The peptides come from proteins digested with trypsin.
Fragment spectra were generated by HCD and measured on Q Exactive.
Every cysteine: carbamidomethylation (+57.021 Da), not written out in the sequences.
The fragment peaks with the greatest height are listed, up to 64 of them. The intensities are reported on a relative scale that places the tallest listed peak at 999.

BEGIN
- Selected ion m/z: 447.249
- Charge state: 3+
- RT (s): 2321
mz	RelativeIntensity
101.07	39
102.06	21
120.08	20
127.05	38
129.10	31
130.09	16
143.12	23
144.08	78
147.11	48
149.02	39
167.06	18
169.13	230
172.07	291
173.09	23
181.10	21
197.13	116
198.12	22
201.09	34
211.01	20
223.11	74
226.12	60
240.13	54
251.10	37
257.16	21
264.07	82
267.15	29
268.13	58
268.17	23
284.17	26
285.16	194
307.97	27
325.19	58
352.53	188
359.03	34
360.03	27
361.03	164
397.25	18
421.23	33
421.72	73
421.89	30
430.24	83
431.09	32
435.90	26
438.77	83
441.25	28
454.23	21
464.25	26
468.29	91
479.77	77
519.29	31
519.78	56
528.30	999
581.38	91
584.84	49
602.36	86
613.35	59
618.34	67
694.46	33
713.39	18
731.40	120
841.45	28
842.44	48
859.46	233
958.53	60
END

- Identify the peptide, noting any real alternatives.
  NGLPVQEGERLK (very high, 99%)

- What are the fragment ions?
  147.11 [y1] | 602.36 [y5] | 731.40 [y6] | 859.46 [y7] | 430.24 [y7++] | 958.53 [y8] | 479.77 [y8++] | 528.30 [y9++] | 352.53 [y9+++] | 584.84 [y10++] | 613.35 [y11++] | 172.07 [b2] | 285.16 [b3] | 129.10 [y1-H2O] | 130.09 [y1-NH3] | 841.45 [y7-H2O] | 842.44 [y7-NH3] | 421.23 [y7-H2O++] | 421.72 [y7-NH3++] | 519.29 [y9-H2O++] | 519.78 [y9-NH3++] | 267.15 [b3-H2O] | 268.13 [b3-NH3] | 464.25 [b5-NH3] | 144.08 [a2] | 257.16 [a3] | 441.25 [p-H2O+++] | 169.13 [int PV-CO] | 197.13 [int PV] | 268.17 [int GLP] | 325.19 [int PVQ] | 454.23 [int PVQE] | 101.07 [imm Q] | 102.06 [imm E]